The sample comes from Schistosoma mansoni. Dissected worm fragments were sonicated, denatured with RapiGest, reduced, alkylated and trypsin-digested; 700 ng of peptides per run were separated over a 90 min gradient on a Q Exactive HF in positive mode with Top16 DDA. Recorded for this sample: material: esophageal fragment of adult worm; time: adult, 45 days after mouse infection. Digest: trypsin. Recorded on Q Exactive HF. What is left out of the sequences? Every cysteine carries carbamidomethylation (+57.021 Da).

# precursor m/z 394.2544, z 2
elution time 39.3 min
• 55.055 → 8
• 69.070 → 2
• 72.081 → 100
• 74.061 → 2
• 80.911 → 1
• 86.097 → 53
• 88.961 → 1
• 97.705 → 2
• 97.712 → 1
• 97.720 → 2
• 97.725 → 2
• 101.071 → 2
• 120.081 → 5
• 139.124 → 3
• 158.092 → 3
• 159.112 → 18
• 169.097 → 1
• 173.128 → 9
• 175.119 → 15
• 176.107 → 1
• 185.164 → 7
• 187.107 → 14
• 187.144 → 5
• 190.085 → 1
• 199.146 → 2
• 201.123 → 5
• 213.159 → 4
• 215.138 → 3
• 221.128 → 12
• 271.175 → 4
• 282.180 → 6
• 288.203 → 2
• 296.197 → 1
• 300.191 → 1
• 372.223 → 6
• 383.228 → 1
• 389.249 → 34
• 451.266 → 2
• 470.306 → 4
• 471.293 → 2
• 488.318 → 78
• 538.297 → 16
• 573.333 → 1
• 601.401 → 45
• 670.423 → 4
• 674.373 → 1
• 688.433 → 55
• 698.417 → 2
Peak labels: 175.119 is y1 +R, 288.203 is y2 +I, 389.249 is y3 +T, 488.318 is y4 +V, 601.401 is y5 +I, 688.433 is y6 +S, 187.107 is b2 +VS, 300.191 is b3 +I, 158.092 is y1-NH3, 271.175 is y2-NH3, 372.223 is y3-NH3, 470.306 is y4-H2O, 471.293 is y4-NH3, 670.423 is y6-H2O, 169.097 is b2-H2O, 282.180 is b3-H2O, 159.112 is a2, 173.128 is internal SI-CO, 185.164 is internal IV-CO, 187.144 is internal TI-CO, 201.123 is internal SI, 213.159 is internal IV, 215.138 is internal TI, 72.081 is imm. V, 74.061 is imm. T, 86.097 is imm. L/I
Proposed sequence: VSIVTIR - 0.99
Theoretical neutral mass: 786.4963 Da
Precursor mass error: -2.7 ppm
Matched intensity: 87%
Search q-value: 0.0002
Neutral mass: 786.494 Da